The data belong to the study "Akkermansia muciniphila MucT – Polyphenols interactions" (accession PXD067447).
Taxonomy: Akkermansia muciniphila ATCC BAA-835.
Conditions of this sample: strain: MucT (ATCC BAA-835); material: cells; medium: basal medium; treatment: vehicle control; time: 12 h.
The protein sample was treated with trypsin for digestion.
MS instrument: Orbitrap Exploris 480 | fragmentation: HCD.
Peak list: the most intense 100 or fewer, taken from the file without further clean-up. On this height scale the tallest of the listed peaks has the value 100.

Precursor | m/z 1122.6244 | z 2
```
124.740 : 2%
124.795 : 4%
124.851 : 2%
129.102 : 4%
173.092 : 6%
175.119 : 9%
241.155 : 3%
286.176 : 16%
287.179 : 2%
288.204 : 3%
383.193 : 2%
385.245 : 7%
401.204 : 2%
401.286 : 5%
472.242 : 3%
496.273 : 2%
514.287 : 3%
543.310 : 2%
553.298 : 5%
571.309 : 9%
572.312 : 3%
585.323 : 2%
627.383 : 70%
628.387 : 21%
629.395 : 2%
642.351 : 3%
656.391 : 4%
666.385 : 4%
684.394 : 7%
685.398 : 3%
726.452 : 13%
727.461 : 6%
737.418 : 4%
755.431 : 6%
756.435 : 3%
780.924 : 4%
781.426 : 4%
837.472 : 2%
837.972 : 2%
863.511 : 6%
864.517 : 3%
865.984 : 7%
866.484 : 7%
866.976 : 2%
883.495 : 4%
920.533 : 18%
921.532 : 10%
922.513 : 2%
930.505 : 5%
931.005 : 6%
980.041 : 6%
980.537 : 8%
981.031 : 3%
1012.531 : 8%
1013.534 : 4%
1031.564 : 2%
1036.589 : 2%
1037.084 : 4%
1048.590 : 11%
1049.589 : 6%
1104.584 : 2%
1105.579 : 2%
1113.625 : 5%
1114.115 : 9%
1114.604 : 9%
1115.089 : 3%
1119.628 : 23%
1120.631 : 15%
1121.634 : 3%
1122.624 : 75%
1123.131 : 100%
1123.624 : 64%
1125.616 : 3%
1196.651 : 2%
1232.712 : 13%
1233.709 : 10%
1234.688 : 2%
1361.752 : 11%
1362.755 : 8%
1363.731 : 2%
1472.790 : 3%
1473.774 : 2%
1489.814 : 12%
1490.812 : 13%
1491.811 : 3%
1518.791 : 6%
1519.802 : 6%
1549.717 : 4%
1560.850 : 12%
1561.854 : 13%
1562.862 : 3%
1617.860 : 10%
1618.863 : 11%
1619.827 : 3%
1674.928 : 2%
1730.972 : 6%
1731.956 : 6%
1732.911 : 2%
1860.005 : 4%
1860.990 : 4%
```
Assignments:
mz,ion
173.09,b2
175.12,y1
286.18,b3
287.18,b3 isotope
288.20,y2
385.25,b4
401.29,y3
496.27,b5-H2O
514.29,b5
553.30,b6-H2O
571.31,b6
572.31,b6 isotope
627.38,y5
628.39,y5 isotope
629.40,y5 2nd isotope
666.39,b7-H2O
684.39,b7
685.40,b7 isotope
726.45,y6
727.46,y6 isotope
737.42,b8-H2O
755.43,b8
756.44,b8 isotope
780.92,y14 2+
781.43,y14 2+ isotope
837.47,y15 2+
837.97,y15 2+ isotope
863.51,y7
864.52,y7 isotope
865.98,y16 2+
866.48,y16 2+ isotope
883.50,b9
920.53,y8
921.53,y8 isotope
930.51,y17 2+
931.01,y17 2+ isotope
980.04,y18 2+
980.54,y18 2+ isotope
981.03,y18 2+ 2nd isotope
1012.53,b10
1013.53,b10 isotope
1031.56,y9-NH3
1036.59,y19 2+
1037.08,y19 2+ isotope
1048.59,y9
1049.59,y9 isotope
1113.63,prec-H2O 2+
1114.12,prec-NH3 2+
1119.63,y10
1120.63,y10 isotope
1121.63,y10 2nd isotope
1122.62,prec 2+
1123.13,prec 2+ isotope
1123.62,prec 2+ 2nd isotope
1125.62,b11
1196.65,b12
1232.71,y11
1233.71,y11 isotope
1361.75,y12
1362.76,y12 isotope
1363.73,b14-H2O
1472.79,y13-NH3
1489.81,y13
1490.81,y13 isotope
1491.81,y13 2nd isotope
1518.79,b15
1519.80,b15 isotope
1560.85,y14
1561.85,y14 isotope
1562.86,y14 2nd isotope
1617.86,b16
1618.86,b16 isotope
1860.01,y17
Assignment: TAIVEGLAQEIAQGHVPELLR
Certainty: near certain
Modifications: none; Mass error: +3.1 ppm; Intensity explained: 90%; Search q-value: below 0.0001; From protein: ATPase AAA-2 domain protein (Amuc_0059, B2ULB6); Location: 244-264; Species: Akkermansia muciniphila; Neutral mass: 2243.234 Da